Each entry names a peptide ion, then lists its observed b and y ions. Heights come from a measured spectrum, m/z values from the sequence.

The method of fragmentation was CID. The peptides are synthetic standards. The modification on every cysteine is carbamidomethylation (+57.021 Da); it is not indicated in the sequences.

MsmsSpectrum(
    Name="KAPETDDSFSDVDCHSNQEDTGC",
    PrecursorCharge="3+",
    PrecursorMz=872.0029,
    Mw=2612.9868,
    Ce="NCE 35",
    mass_to_charge=[1189.969,1081.932,1218.480,1139.445,1017.411,597.251,953.381,581.187,452.145,337.118,1322.437,852.844,1193.496,646.786,896.360,812.286,709.246,1207.410,1207.935,757.336,823.289,991.437,704.299,768.770,711.256,1078.469,844.368,1094.887,1292.564,1407.591,661.722,929.336,910.321,1047.380,986.850,1044.363,642.309,604.209,784.315,426.235,1421.506,885.820,539.738,527.282,524.193,1159.408,1567.622,496.222,1243.453,379.172,1536.533,297.192,1623.565],
    ab=[100,73,68,63,52,17,17,10,8,8,6,6,6,5,5,4,4,4,4,4,4,4,3,3,3,3,3,3,2,2,2,2,2,1,1,1,1,1,1,1,1,1,1,1,1,1,1,1,1,1,1,1,1],
    assignment=["b21^2+","b19^2+","b22^2+","b20^2+","b18^2+","b11^2+","b17^2+","y5","y4","y3","y11","b15^2+","b11","b12^2+","b16^2+","y14^2+","y6","y10","y21^2+","b7","y7","b9","b13^2+","y13^2+","y12^2+","b10","b8","y19^2+","b12","b13","y11^2+","y16^2+","y8","y9","y17^2+","y18^2+","b6","y10^2+","b14^2+","b4","y12","y15^2+","b10^2+","b5","y9^2+","y20^2+","b14","b9^2+","y22^2+","b7^2+","y13","b3","y14"]
)

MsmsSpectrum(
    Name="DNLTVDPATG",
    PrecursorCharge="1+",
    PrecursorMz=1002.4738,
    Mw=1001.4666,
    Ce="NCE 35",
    mass_to_charge=[927.442,658.304,826.394,460.204,345.177,773.404,660.320,543.277,887.447,444.209,559.272,755.357,343.161],
    ab=[100,86,52,36,14,14,12,11,9,9,6,5,4],
    assignment=["b9","b6","b8","y5","y4","y8","y7","b5","y9","b4","y6","b7","b3"]
)

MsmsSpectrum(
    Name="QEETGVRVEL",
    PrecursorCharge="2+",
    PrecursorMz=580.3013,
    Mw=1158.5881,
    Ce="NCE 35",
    mass_to_charge=[516.272,516.314,514.754,672.404,773.452,902.494,615.382,387.151,387.229,899.458,644.289,258.108,360.213,261.145,800.390,451.751,488.199,450.233,545.220,1028.501,1031.537,336.706,308.195],
    ab=[100,100,57,42,30,20,11,10,10,10,8,8,7,5,4,4,4,2,2,2,1,1,1],
    assignment=["y9^2+","y4","b9^2+","y6","y7","y8","y5","b3","y7^2+","b8","b6","b2","y3","y2","b7","y8^2+","b4","b8^2+","b5","b9","y9","y6^2+","y5^2+"]
)

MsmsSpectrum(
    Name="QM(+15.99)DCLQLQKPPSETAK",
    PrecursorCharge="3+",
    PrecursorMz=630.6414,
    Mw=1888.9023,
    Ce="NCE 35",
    mass_to_charge=[729.378,807.911,613.841,549.811,670.383,429.240,750.398,365.193,493.269,391.128,551.159,857.473,319.198,872.406,1033.444,881.429,535.272,276.101,792.302,985.531,664.243,905.386,786.363,632.325,1098.615,448.240,1161.539,218.150,316.666,581.273,678.326],
    ab=[100,83,64,61,40,38,26,21,13,11,8,7,5,4,4,4,3,3,3,2,2,2,1,1,1,1,1,1,1,1,1],
    assignment=["y7","y14^2+","y11^2+","y10^2+","y12^2+","y8^2+","y13^2+","y7^2+","y9^2+","b3","b4","y8","y3","b15^2+","b8","y15^2+","y5","b2","b6","y9","b5","b7","b13^2+","y6","y10","y4","b9","y2","y6^2+","b9^2+","b11^2+"]
)

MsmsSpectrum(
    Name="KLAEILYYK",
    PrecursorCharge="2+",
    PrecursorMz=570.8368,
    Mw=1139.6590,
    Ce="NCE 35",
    mass_to_charge=[899.487,1012.571,831.497,699.408,994.561,473.239,828.450,310.176,586.324,668.434,242.186,555.350,442.266,313.223,414.729,278.179,506.789,416.252,350.207,450.247],
    ab=[100,85,22,20,19,18,17,16,15,12,6,6,4,2,1,1,1,1,1,1],
    assignment=["y7","y8","b7","y5","b8","y3","y6","y2","y4","b6","b2","b5","b4","b3","y6^2+","b5^2+","y8^2+","b7^2+","y5^2+","y7^2+"]
)

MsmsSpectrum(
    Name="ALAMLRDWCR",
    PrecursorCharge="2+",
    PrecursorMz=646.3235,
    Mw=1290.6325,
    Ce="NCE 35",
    mass_to_charge=[771.418,521.229,636.256,1117.528,656.391,256.166,554.263,957.497,610.805,335.150,500.290,518.744,387.206,185.128,905.441,559.268,396.682,792.357,479.252,1107.519,386.213,1036.482],
    ab=[100,90,21,11,6,6,5,4,3,3,3,3,3,2,1,1,1,1,1,1,1,1],
    assignment=["b7","y3","y4","b9","b6","b3","y8^2+","b8","y9^2+","y2","b5","y7^2+","b4","b2","y6","b9^2+","y5^2+","y5","b8^2+","y8","b7^2+","y7"]
)

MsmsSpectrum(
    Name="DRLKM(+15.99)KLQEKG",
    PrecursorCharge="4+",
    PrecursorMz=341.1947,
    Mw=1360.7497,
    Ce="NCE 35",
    mass_to_charge=[425.229,394.726,385.219,272.135,429.580,416.248,257.161,364.214,287.663,513.314,461.235,579.819,351.711,301.181,515.297,204.134,574.320,489.276,234.810,451.268,283.821,263.486,231.121,343.867,660.350,545.818,167.092,136.571,702.414,193.113,220.788,901.529],
    ab=[100,40,37,32,21,20,20,18,16,14,13,11,11,10,9,9,9,7,6,6,6,5,4,3,1,1,1,1,1,1,1,1],
    assignment=["y7^2+","b6^2+","b3","b2","b10^3+","y10^3+","b4^2+","y9^3+","y5^2+","b4","y4","b9^2+","y6^2+","b7^3+","b8^2+","y2","y5","y8^2+","y6^3+","b7^2+","y7^3+","b6^3+","y4^2+","b8^3+","b5","y9^2+","y3^2+","b2^2+","y6","b3^2+","b5^3+","b7"]
)

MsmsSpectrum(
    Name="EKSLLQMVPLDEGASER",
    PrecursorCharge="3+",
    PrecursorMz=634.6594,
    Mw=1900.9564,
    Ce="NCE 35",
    mass_to_charge=[487.233,973.458,929.512,465.260,519.252,763.322,830.444,570.328,692.363,602.287,415.726,536.767,391.194,571.345,648.295,699.404,666.317,876.406,799.908,462.231,756.392,864.430,513.786,886.964,258.145,720.874,722.859,1072.527,458.261,382.164,1139.649,345.177,779.401,304.162,260.130,231.619,1203.567,1254.676,196.100,350.205,286.176,1026.565],
    ab=[100,73,33,28,14,13,12,8,7,7,7,7,6,6,5,5,5,4,3,3,3,3,3,2,2,2,2,1,1,1,1,1,1,1,1,1,1,1,1,1,1,1],
    assignment=["y9^2+","y9","b8","b8^2+","y5","y7","b7","b10^2+","b12^2+","y11^2+","b7^2+","y10^2+","y3","b5","y6","b6","y12^2+","y8","b15^2+","y4","b14^2+","b16^2+","b9^2+","y16^2+","b2","b13^2+","y13^2+","y10","b4","y7^2+","b10","b3","y14^2+","y2","y5^2+","y4^2+","y11","b11","y3^2+","b6^2+","b5^2+","b9"]
)

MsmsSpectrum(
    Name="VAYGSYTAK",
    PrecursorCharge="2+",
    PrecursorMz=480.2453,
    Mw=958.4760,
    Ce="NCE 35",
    mass_to_charge=[789.378,395.193,626.314,171.113,860.415,334.176,569.293,391.198,430.711,319.198,813.378,218.150,147.113,641.293,742.341,241.634,482.261,285.150,313.661],
    ab=[100,43,27,19,9,6,5,2,1,1,1,1,1,1,1,1,1,1,1],
    assignment=["y7","y7^2+","y6","b2","y8","b3","y5","b4","y8^2+","y3","b8","y2","y1","b6","b7","y4^2+","y4","y5^2+","y6^2+"]
)